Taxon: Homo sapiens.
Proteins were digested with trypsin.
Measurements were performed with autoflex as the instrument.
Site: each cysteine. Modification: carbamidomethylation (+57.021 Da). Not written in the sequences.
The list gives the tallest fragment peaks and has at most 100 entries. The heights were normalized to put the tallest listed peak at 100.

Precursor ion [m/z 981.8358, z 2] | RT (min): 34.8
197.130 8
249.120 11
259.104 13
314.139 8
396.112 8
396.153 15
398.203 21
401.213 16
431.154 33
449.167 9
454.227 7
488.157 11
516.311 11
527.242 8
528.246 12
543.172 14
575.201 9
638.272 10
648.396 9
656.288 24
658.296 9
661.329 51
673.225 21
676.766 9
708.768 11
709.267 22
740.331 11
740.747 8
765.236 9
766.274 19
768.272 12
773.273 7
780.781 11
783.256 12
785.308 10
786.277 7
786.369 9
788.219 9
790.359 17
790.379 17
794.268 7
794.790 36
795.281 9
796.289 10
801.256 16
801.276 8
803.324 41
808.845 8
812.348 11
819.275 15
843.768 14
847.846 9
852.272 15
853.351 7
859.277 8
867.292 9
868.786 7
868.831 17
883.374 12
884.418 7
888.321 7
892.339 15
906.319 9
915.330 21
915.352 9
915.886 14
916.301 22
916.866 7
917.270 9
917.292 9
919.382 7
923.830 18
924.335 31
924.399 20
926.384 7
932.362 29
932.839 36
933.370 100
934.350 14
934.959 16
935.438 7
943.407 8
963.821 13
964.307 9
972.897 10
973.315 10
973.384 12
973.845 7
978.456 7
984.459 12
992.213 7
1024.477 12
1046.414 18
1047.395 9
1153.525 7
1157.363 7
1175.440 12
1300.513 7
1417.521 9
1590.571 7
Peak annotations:
398.203 y3
527.242 y4
656.288 y5
803.324 y6
932.362 y7
1046.414 y8
1175.440 y9
843.768 y14^2
449.167 b4
788.219 b7
917.270 b8
916.301 b15^2
638.272 y5-H2O
785.308 y6-H2O
708.768 y12-H3PO4^2
766.274 y13-H3PO4^2
794.790 y14-H3PO4^2
259.104 b2-H2O
431.154 b4-H2O
575.201 b6-H3PO4
819.275 b8-H3PO4
867.292 b15-H3PO4^2
249.120 a2
932.839 parent-H3PO4^2
973.315 parent-NH3^2
396.153 EEH internal
Suggested sequence: EFGDGS[Phospho]DENEM[Oxidation]EEHEL - firm, 99%
PTMs: phosphorylation on S6 and oxidation on M11 | Formula: C75H108N19O39PS | Calculated monoisotopic mass: 1961.6510 Da | Intensity explained: 33% | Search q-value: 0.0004 | From protein: DnaJ homolog subfamily C member 21 (DNAJC21, Q5F1R6) | Residues: 278-293 | Taxon: Homo sapiens